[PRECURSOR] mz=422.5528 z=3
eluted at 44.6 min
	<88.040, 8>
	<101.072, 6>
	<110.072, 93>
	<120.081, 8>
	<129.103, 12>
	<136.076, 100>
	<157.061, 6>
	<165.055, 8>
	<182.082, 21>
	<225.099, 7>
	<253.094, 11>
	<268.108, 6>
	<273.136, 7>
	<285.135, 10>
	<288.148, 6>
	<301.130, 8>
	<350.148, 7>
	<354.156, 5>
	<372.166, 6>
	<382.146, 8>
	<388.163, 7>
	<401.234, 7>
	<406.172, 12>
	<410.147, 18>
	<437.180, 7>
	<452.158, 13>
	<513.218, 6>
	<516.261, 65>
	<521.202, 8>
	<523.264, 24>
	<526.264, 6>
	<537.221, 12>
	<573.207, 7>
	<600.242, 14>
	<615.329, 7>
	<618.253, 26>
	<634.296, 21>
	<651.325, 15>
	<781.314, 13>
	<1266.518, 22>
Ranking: {"RMIDVQNRAY": "99%"}
Modifications: none; Mass error: +1.5 ppm; Organism: Homo sapiens; Neutral mass: 1264.637 Da
Peak identities:
	<88.040, 8> = imm(D)
	<101.072, 6> = imm(Q)
	<110.072, 93> = n/a
	<120.081, 8> = n/a
	<129.103, 12> = n/a
	<136.076, 100> = imm(Y)
	<157.061, 6> = n/a
	<165.055, 8> = n/a
	<182.082, 21> = y1
	<225.099, 7> = n/a
	<253.094, 11> = n/a
	<268.108, 6> = n/a
	<273.136, 7> = n/a
	<285.135, 10> = n/a
	<288.148, 6> = b2
	<301.130, 8> = n/a
	<350.148, 7> = n/a
	<354.156, 5> = n/a
	<372.166, 6> = n/a
	<382.146, 8> = n/a
	<388.163, 7> = n/a
	<401.234, 7> = b3
	<406.172, 12> = n/a
	<410.147, 18> = n/a
	<437.180, 7> = n/a
	<452.158, 13> = n/a
	<513.218, 6> = n/a
	<516.261, 65> = b4
	<521.202, 8> = n/a
	<523.264, 24> = y4
	<526.264, 6> = n/a
	<537.221, 12> = n/a
	<573.207, 7> = n/a
	<600.242, 14> = n/a
	<615.329, 7> = b5
	<618.253, 26> = n/a
	<634.296, 21> = y5-NH3
	<651.325, 15> = y5
	<781.314, 13> = n/a
	<1266.518, 22> = n/a

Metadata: Sampled organism(s): Homo sapiens. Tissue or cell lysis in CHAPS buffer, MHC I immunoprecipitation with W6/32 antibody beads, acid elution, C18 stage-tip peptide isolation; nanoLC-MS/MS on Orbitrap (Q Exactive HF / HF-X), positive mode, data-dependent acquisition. Conditions of this sample: extract: MHC class I immunoprecipitated peptides. The peptides went into the measurement without being digested by a protease.